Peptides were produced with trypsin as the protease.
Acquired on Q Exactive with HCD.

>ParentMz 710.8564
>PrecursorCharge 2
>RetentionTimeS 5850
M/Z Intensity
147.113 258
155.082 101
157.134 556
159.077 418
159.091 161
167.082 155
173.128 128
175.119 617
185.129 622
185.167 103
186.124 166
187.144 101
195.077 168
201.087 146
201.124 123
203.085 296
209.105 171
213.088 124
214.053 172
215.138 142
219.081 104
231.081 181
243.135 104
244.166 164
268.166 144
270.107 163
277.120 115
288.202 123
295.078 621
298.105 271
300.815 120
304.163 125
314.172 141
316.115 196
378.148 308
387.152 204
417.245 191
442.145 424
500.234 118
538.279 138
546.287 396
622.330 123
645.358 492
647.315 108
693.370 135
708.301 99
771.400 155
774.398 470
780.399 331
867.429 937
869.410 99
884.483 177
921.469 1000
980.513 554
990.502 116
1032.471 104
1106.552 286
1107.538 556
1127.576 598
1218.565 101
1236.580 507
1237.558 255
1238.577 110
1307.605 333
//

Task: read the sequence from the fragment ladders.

The precursor appears at m/z 710.8564 with charge 2+; its neutral mass is 1419.698 Da.

y series read C-terminus first; origin at water plus a proton (19.018):
y1 175.119: +156.101 = R
y2 304.163: +129.044 = E
y3 417.245: +113.082 = L/I
y4 546.287: +129.042 = E
y5 645.358: +99.071 = V
y6 774.398: +129.040 = E
y7 921.469: +147.071 = F
y8 1107.538: +186.069 = E(+57.02)
y9 1236.580: +129.042 = E
y10 1307.605: +71.025 = A
From the last y ion up to MH+: 113.10 = L/I

b-ion ladder, read starting at the N-terminus, from a single proton (1.007):
b2 185.129: +184.122 = possibly A + L/I (order not shown)
b3 314.172: +129.043 = E
b4 500.234: +186.062 = E(+57.02)
b5 647.315: +147.081 = F

Answer: the peptide is IAEE[Carbamidomethyl]FEVELER, with calculated mass 1419.688 Da. The steps do not tell L from I, so the letters chosen there are not shown by the ladders.

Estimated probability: 90%
Annotation: y7 at 921.469, b2 at 185.129, y1 at 175.119, a2 at 157.134, y8 at 1107.538, y9 at 1236.580, y5 at 645.358, y6 at 774.398, y4 at 546.287, y10 at 1307.605, int. AEE[Carbamidomethyl] at 387.152, y3 at 417.245, b3 at 314.172, y2 at 304.163, b4 at 500.234, b5 at 647.315, y9-H2O at 1218.565